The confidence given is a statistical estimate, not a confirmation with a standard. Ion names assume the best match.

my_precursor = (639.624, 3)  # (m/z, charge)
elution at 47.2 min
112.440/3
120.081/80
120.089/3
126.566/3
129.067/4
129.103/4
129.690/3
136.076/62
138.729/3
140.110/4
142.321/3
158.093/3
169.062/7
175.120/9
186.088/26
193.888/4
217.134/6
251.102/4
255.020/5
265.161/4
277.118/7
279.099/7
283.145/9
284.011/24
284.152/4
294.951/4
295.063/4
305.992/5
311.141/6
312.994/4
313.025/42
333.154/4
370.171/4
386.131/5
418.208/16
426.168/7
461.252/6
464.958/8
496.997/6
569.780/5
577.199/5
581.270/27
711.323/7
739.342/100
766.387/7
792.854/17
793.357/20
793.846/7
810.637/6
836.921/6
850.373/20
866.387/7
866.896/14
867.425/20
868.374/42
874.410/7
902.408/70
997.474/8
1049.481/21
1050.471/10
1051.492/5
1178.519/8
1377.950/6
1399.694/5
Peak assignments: 120.08 imm(F), 136.08 imm(Y), 158.09 y1-NH3, 175.12 y1, 186.09 internal GQ, 251.10 internal YD-CO, 277.12 internal FE, 279.10 internal YD, 283.15 internal FY-CO, 311.14 internal FY, 418.21 y3, 426.17 internal FYD, 461.25 b4, 581.27 y4, 739.34 b6, 850.37 y7-H2O, 874.41 a7, 902.41 b7, 1049.48 b8, 1178.52 b9
Leading candidate: KGQFYDYFETGYNER
Est. probability: 0.99
Formula: C88H117N21O28
Matched intensity: 58%
Protein's organism: Homo sapiens
Residues whose order the peaks leave open: K1-F4, Y5-D6, T10-G11, N13-E14

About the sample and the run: The biological source of the sample is Homo sapiens. Fragmentation: HCD.